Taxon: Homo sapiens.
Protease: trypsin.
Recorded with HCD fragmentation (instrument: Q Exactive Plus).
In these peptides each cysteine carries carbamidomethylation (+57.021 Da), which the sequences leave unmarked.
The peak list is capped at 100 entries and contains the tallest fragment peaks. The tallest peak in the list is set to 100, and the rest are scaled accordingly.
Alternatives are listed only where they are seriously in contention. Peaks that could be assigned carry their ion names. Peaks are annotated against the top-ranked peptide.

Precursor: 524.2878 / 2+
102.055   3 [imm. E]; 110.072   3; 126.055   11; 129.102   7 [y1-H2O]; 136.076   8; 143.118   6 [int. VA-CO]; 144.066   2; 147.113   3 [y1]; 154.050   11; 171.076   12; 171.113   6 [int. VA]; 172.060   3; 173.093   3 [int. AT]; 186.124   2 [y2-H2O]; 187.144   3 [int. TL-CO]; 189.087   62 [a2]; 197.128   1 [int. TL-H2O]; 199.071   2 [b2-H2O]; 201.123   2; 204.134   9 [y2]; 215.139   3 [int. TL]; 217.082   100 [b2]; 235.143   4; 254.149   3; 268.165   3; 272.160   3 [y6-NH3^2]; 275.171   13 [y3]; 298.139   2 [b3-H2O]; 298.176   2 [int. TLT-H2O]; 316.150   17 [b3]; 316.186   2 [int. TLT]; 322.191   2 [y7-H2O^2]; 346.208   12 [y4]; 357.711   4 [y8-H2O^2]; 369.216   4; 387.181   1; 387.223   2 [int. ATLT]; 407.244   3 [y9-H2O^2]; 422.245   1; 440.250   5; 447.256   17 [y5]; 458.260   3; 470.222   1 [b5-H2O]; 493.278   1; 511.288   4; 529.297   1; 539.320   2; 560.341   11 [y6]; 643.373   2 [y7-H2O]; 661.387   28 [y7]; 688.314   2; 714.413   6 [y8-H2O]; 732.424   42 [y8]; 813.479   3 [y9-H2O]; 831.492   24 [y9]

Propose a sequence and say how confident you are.
1) SEVATLTAAGK (prob. 0.99)

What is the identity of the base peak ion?
m/z 217.082 is due to b2, that is, the first 2 residues (SE), charge 1+.

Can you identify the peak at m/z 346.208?
The ion y4 accounts for m/z 346.208: the last 4 residues (AAGK), charge 1+.

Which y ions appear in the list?
y1, y2, y3, y4, y5, y6, y7, y8 and y9.